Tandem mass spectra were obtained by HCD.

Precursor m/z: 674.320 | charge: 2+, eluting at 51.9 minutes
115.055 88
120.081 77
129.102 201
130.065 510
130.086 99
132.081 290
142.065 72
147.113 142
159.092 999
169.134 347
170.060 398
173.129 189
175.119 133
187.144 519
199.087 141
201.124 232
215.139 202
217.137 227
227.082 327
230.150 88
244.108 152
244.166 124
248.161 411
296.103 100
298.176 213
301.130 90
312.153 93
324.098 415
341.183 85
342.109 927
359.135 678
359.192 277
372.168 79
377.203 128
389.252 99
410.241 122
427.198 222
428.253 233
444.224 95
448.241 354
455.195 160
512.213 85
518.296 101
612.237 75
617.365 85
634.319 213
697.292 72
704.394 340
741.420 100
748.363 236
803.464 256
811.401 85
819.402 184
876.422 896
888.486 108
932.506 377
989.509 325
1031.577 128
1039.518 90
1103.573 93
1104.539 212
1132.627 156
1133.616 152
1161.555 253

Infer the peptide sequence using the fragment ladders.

The neutral mass of the precursor (m/z 674.320, 2+) is 1346.625 Da.

The y series goes from the C-terminus, and its starting value is water plus a proton (19.018):
y1 147.113: +128.095 = K
y2 248.161: +101.048 = T
y3 377.203: +129.042 = E
y4 448.241: +71.038 = A
y5 634.319: +186.078 = W
y6 748.363: +114.044 = N
y7 819.402: +71.039 = A
y8 876.422: +57.020 = G
y9 989.509: +113.087 = L/I
y10 1104.539: +115.030 = D
y11 1161.555: +57.016 = G
Whole peptide (MH+) minus the last y ion: 186.08 = W

b ions read from the N-terminal end; the starting point is a proton (1.007):
b2 244.108: +243.101 = maybe D + Q, or E + N, or G + W; order not shown
b3 359.135: +115.027 = D

This spectrum was matched to WGDLGANWAETK, which has a computed mass of 1346.626 Da. Note that the steps do not separate L from I.

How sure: firm, 99%
What each peak is: {"129.102": "y1-H2O", "130.086": "y1-NH3", "147.113": "y1", "159.092": "imm(W)", "230.150": "y2-H2O", "244.108": "b2", "248.161": "y2", "359.135": "b3", "359.192": "y3-H2O", "372.168": "internal ANW", "377.203": "y3", "448.241": "y4", "634.319": "y5", "697.292": "b7-NH3", "748.363": "y6", "819.402": "y7", "876.422": "y8", "989.509": "y9", "1104.539": "y10", "1161.555": "y11"}